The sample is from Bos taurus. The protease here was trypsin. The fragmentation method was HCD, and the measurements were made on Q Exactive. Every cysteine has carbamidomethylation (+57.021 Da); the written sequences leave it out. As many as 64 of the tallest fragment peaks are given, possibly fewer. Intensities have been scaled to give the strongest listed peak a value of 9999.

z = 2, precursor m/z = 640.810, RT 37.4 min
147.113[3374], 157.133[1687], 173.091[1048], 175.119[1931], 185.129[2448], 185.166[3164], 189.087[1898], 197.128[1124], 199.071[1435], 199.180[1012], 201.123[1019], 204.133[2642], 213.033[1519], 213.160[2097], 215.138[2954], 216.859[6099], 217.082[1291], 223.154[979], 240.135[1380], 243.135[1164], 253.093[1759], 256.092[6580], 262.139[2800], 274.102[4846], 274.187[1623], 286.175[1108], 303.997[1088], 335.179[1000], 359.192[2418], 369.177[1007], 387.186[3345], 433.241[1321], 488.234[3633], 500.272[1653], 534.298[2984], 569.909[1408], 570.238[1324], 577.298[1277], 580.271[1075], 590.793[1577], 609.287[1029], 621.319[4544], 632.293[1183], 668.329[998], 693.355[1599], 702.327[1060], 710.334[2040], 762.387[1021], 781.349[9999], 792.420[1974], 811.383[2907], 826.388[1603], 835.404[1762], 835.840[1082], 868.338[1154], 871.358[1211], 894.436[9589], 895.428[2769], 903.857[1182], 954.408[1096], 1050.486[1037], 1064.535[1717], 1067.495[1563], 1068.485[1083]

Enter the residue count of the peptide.
12 residues.

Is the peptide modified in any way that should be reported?
No reportable modification.

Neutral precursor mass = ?
1279.605 Da, found by subtracting 1.00728 from the m/z and multiplying the difference by 2.

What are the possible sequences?
DTGLLCSTTQGK
Estimated confidence: 0.99

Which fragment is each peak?
y1 (147.11), a2 (189.09), b2-H2O (199.07), y2 (204.13), b2 (217.08), b3-H2O (256.09), b3 (274.10), a4 (359.19), b4-H2O (369.18), b4 (387.19), y4 (433.24), b5 (500.27), y6 (621.32), parent-NH3++ (632.29), y7 (781.35), y8 (894.44), y10 (1064.54)

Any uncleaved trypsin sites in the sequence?
None present.

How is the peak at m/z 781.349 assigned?
You are looking at y7 at m/z 781.349, which corresponds to the last 7 residues (CSTTQGK), charge 1+.